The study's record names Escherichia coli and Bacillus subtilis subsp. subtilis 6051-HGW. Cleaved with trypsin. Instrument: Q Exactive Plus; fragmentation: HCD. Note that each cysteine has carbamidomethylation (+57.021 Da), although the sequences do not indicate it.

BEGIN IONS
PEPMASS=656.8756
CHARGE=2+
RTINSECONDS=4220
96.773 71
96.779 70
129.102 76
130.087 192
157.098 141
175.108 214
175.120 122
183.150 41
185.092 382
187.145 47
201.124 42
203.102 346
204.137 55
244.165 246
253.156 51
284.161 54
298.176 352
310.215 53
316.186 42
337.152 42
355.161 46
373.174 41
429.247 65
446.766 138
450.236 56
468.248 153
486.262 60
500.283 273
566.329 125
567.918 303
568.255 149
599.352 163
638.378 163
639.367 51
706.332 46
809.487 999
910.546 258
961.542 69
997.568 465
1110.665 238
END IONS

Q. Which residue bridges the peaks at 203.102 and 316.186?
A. The match is leucine or isoleucine (L/I): gap 113.084, residue mass 113.084.

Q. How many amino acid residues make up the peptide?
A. 13 residues long.

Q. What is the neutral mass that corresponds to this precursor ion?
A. By the relation M = (m/z − 1.00728) × 2, M is 1311.737 Da.

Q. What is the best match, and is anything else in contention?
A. TTLSTPLVAGQPK (99%)

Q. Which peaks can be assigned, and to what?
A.
244.165	y(2)
429.247	y(4)
500.283	y(5)
599.352	y(6)
809.487	y(8)
910.546	y(9)
997.568	y(10)
1110.665	y(11)
203.102	b(2)
316.186	b(3)
129.102	y(1)-H2O
130.087	y(1)-NH3
446.766	y(9)-H2O²⁺
185.092	b(2)-H2O
298.176	b(3)-H2O
486.262	b(5)-H2O
175.108	a(2)
201.124	int. LS
310.215	int. PLV
566.329	int. PLVAGQ

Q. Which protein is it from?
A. Flagellar protein FliL (fliL, P0ABY0, Escherichia coli), residues 128 to 140.